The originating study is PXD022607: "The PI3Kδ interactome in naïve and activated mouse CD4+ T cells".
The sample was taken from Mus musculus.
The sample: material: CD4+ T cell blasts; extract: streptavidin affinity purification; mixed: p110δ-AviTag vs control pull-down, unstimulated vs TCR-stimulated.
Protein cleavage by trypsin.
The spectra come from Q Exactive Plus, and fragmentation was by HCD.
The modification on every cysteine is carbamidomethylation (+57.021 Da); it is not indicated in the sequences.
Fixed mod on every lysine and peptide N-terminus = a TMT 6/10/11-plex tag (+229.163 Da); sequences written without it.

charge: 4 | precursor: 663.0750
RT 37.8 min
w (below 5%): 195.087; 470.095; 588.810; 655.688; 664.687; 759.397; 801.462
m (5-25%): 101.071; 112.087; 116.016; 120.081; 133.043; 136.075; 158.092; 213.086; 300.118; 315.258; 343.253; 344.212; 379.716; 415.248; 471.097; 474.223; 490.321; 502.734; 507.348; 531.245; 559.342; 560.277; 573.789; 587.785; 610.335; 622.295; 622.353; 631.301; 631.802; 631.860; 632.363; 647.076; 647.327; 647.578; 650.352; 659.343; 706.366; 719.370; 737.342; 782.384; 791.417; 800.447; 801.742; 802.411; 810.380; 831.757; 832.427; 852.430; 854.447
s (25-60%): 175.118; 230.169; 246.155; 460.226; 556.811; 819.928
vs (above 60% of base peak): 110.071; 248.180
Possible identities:
* IFCCHGGLSPDLQSM[Oxidation]EQIRR: 99%
Modifications: oxidation on M15
Calculated mass: 2648.2824 Da
Mass error: -4.4 ppm
Intensity explained: 53%
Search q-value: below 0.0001
Measured neutral mass: 2648.271 Da
Matched peaks:
ion	m/z
y1+	175.118
y9++	588.810
b1+	343.253
b2+	490.321
b3+	650.352
b4+	810.380
b5++	474.223
b6++	502.734
b7++	531.245
b8++	587.785
b9++	631.301
b11++	737.342
y1-NH3+	158.092
y9-CH4SO++	556.811
b9-H2O++	622.295
a1+	315.258
a3+	622.353
a4+	782.384
precursor-CH4SO++++	647.076
internal SPD	300.118
imm(Q)	101.071
imm(H)	110.071
imm(R-NH3)	112.087
imm(F)	120.081
imm(C(cam))	133.043
cleaved tag	230.169
b9++ isotope	631.802
precursor-CH4SO++++ isotope	647.327
precursor-CH4SO++++ 2nd isotope	647.578